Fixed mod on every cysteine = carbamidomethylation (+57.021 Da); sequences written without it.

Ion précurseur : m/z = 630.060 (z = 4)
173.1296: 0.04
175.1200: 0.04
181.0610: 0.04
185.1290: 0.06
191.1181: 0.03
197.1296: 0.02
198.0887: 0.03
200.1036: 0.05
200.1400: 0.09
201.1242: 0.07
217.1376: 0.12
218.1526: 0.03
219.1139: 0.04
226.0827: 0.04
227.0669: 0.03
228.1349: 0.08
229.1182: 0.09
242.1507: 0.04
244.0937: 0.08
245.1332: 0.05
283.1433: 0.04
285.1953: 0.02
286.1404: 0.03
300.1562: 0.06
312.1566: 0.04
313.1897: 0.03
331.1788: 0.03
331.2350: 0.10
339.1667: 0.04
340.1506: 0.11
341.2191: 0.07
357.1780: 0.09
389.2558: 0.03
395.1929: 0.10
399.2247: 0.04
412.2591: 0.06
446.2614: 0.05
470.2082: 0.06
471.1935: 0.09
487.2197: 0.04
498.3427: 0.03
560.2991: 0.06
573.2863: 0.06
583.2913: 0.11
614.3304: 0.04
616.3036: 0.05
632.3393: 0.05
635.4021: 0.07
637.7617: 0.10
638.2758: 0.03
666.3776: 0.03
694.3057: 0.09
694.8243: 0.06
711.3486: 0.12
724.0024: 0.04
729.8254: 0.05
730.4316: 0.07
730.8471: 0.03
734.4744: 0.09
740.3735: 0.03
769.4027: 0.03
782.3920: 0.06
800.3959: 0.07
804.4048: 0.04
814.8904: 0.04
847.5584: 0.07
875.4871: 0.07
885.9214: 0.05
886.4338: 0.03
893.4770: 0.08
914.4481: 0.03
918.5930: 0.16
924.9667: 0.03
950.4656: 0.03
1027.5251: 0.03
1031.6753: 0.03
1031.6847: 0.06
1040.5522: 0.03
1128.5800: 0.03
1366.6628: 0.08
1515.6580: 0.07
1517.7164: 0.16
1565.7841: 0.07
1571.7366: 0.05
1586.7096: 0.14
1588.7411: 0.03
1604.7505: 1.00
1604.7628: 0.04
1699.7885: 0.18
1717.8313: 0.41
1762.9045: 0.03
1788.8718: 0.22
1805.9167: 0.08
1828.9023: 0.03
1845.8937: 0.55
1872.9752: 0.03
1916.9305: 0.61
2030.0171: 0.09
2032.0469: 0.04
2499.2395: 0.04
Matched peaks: 185.1290 internal-LA | 200.1036 internal-AGA | 200.1400 y2-H2O | 201.1242 y2-NH3 | 217.1376 internal-LM-CO | 218.1526 y2 | 226.0827 b2-H2O | 227.0669 b2-NH3 | 229.1182 internal-DL | 242.1507 internal-LAG | 244.0937 b2 | 245.1332 internal-LM | 300.1562 y7+++ | 313.1897 internal-LAGA | 331.2350 y3 | 339.1667 b3-H2O | 340.1506 b3-NH3 | 357.1780 b3 | 446.2614 y4 | 470.2082 b4-H2O | 471.1935 b4-NH3 | 573.2863 y14+++ | 583.2913 b5-H2O | 614.3304 y5-H2O | 632.3393 y5 | 711.3486 b7-H2O | 730.8471 y11++ | 769.4027 y6 | 782.3920 b8-H2O | 800.3959 b8 | 886.4338 y15-NH3++ | 914.4481 y16-H2O++ | 1517.7164 y12 | 1604.7505 y13 | 1717.8313 y14 | 1788.8718 y15 | 1845.8937 y16 | 1916.9305 y17 | 2030.0171 y18
Likeliest peptide: QDLMLAGAISGNRYEEHWDLAK - 0.99
Chemical formula: C110H169N31O35S | Monoisotopic mass: 2516.2118 Da | Bond coverage: 16 of 21 | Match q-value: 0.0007 | Precursor neutral mass: 2516.211 Da

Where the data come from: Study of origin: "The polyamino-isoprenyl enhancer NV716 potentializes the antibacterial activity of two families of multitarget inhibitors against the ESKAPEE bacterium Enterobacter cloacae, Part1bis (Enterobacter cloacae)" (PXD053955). organism=Enterobacter cloacae. Enzyme used for proteolysis: trypsin. Data acquired on Q Exactive Plus. Fragment m/z values are singly charged equivalents where a charge could be assigned, and as recorded otherwise.